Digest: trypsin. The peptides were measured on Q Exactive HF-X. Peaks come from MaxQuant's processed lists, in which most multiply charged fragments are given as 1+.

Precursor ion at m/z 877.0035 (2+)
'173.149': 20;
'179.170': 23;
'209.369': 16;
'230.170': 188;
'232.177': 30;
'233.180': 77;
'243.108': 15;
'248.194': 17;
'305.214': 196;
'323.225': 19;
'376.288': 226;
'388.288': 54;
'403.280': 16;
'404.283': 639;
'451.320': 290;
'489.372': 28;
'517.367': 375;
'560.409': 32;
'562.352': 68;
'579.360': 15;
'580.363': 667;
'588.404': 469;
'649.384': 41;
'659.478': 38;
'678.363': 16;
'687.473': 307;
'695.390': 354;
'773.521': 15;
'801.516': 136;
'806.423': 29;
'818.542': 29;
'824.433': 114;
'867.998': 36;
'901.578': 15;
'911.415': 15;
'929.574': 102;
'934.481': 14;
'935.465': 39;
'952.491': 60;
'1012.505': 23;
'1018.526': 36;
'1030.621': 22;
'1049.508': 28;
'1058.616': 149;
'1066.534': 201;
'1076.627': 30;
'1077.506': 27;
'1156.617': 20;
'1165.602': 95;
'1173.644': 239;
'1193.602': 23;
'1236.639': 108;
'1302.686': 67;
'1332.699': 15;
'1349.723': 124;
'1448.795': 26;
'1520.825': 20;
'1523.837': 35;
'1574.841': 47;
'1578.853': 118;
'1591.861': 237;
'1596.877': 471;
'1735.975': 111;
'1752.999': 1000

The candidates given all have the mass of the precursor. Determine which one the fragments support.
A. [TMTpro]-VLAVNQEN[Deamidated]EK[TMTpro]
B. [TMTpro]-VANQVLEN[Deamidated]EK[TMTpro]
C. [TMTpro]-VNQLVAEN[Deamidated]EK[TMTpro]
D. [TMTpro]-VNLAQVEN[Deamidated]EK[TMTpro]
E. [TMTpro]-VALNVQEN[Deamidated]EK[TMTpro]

Answer: A, [TMTpro]-VLAVNQEN[Deamidated]EK[TMTpro].

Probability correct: 0.99
Assignments: 243.108 -> int NQ; 305.214 -> cleaved tag; 376.288 -> a1; 404.283 -> b1; 451.320 -> y1; 489.372 -> a2; 517.367 -> b2; 560.409 -> a3; 562.352 -> y2-H2O; 580.363 -> y2; 588.404 -> b3; 659.478 -> a4; 678.363 -> y3-NH3; 687.473 -> b4; 695.390 -> y3; 773.521 -> a5; 801.516 -> b5; 806.423 -> y4-H2O; 824.433 -> y4; 867.998 -> parent-H2O(2+); 901.578 -> a6; 929.574 -> b6; 934.481 -> y5-H2O; 935.465 -> y5-NH3; 952.491 -> y5; 1030.621 -> a7; 1049.508 -> y6-NH3; 1058.616 -> b7; 1066.534 -> y6; 1156.617 -> b8-NH3; 1165.602 -> y7; 1173.644 -> b8; 1236.639 -> y8; 1302.686 -> b9; 1332.699 -> y9-NH3; 1349.723 -> y9; 1752.999 -> parent